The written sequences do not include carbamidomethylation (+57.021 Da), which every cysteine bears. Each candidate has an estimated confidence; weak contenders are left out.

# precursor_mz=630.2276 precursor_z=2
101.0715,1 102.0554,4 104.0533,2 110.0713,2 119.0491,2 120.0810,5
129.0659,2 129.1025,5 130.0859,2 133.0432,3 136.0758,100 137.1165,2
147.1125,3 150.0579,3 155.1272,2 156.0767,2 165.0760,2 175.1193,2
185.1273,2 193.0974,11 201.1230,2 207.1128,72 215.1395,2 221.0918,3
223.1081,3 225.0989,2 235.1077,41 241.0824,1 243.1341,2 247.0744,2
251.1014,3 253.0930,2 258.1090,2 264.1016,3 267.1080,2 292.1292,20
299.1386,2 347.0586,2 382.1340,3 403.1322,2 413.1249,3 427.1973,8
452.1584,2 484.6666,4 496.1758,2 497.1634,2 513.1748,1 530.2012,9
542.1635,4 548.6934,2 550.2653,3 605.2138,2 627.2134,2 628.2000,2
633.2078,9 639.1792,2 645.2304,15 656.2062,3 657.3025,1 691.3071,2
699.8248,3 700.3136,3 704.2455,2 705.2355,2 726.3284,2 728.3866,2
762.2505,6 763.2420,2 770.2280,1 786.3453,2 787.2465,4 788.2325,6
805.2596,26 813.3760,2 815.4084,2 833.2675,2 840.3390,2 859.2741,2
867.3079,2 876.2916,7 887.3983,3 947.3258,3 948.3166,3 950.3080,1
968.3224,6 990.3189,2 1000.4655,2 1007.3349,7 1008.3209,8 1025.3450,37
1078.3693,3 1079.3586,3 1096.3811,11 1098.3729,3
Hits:
1. YAGYCN(deam)HENM, 0.99
PTMs: deamidation on N6 | Molecular formula: C52H70N14O19S2 | Monoisotopic mass: 1258.4383 Da | Precursor mass error: +1.9 ppm | Share of listed intensity explained: 76% | Protein's organism: Homo sapiens | Precursor neutral mass: 1258.441 Da
Peak identities: 101.0715 int. AG-CO, 102.0554 immonium E, 104.0533 immonium M, 110.0713 immonium H, 129.0659 int. AG, 133.0432 immonium C(cam), 136.0758 immonium Y, 150.0579 y_1, 193.0974 int. GY-CO, 207.1128 a_2, 221.0918 int. GY, 225.0989 int. N(deam)H-CO, 235.1077 b_2, 247.0744 y_2-NH3, 253.0930 int. N(deam)H, 264.1016 y_2, 267.1080 int. HE, 292.1292 b_3, 382.1340 int. N(deam)HE, 403.1322 y_6 2+, 413.1249 int. CN(deam)H, 452.1584 int. AGYC, 484.6666 y_7 2+, 496.1758 int. N(deam)HEN, 513.1748 y_8 2+, 530.2012 y_4, 542.1635 int. CN(deam)HE, 548.6934 y_9 2+, 627.2134 y_5-H2O, 628.2000 y_5-NH3, 645.2304 y_5, 787.2465 y_6-H2O, 788.2325 y_6-NH3, 805.2596 y_6, 867.3079 b_7, 950.3080 y_7-H2O, 968.3224 y_7, 1007.3349 y_8-H2O, 1008.3209 y_8-NH3, 1025.3450 y_8, 1078.3693 y_9-H2O, 1079.3586 y_9-NH3, 1096.3811 y_9

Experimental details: In terms of species, the sample is from Homo sapiens. Recorded for this sample: material: FFPE prostate tissue; extract: whole cell protein extract; method: super-SILAC spike-in, SAX fractionation, Q Exactive. Ions fragmented via HCD.